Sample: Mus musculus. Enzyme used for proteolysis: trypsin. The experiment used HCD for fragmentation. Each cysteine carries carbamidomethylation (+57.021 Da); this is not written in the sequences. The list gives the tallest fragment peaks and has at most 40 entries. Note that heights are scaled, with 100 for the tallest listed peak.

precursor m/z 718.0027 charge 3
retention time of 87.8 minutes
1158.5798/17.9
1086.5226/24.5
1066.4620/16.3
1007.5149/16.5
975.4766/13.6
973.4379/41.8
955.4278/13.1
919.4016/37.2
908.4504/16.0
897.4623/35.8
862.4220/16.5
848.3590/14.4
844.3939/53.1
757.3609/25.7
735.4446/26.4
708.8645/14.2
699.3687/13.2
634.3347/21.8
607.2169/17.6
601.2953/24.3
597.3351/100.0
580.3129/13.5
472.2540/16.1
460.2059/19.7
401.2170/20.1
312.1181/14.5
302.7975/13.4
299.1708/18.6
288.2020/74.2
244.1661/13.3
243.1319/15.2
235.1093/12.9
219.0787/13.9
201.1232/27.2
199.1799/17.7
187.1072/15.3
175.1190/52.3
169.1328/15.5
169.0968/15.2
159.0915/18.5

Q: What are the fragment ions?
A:
  175.1190 y1
  219.0787 b2
  243.1319 int EL
  288.2020 y2
  299.1708 y5^2
  580.3129 y5-17
  597.3351 y5
  607.2169 b5
  757.3609 y6
  844.3939 y7
  848.3590 b7
  919.4016 b8
  955.4278 y8-18
  973.4379 y8
  1066.4620 b9
  1086.5226 y9

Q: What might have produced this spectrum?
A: AM(ox)MQELQAFLESCPPDLR
Chance of being right: 0.90
Could also be: AMM(ox)QELQAFLESCPPDLR (0.10)
Positional isomers that this scan does not fully resolve.

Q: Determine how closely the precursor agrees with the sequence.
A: The expected m/z is 718.0006, making the error +3.0 ppm.

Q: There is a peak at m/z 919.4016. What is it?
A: m/z 919.4016 is identified as b8, representing the first 8 residues (AMMQELQA), charge 1+.

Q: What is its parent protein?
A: AP-1 complex subunit gamma-like 2 (Ap1g2, O88512), residues 381 to 398.